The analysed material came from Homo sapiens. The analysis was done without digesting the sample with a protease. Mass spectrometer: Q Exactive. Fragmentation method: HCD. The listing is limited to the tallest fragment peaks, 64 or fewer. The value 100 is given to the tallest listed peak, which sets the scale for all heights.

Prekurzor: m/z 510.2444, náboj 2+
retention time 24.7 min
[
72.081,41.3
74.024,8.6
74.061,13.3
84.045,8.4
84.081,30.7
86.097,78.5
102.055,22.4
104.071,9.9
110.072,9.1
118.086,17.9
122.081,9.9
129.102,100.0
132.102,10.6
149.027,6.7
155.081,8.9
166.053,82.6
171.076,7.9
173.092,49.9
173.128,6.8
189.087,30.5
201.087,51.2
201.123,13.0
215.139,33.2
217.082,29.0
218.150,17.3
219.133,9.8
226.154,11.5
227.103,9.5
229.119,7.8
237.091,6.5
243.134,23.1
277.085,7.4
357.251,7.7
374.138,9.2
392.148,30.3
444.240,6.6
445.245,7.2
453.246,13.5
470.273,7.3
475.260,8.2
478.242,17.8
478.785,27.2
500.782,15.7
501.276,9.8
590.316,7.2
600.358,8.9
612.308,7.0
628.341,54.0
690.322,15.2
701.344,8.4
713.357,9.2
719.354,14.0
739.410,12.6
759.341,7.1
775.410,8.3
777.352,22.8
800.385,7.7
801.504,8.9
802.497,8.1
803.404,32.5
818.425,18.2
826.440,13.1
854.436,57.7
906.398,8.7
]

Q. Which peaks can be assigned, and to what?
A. Imm-E-H2O (84.045), Imm-L/I (86.097), Imm-E (102.055), y1 (166.053), a2 (215.139), b2 (243.134), y2-H2O (277.085), y3-H2O (374.138), y3 (392.148), b4-NH3 (453.246), b4 (470.273), precursor-CH4SO²⁺ (478.242), b6 (628.341), y7-CH4SO (713.357), y7-H2O (759.341), y7 (777.352), a8 (826.440), b8 (854.436), y8 (906.398)

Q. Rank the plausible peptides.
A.
- LEARASPEM[Oxidation], 0.99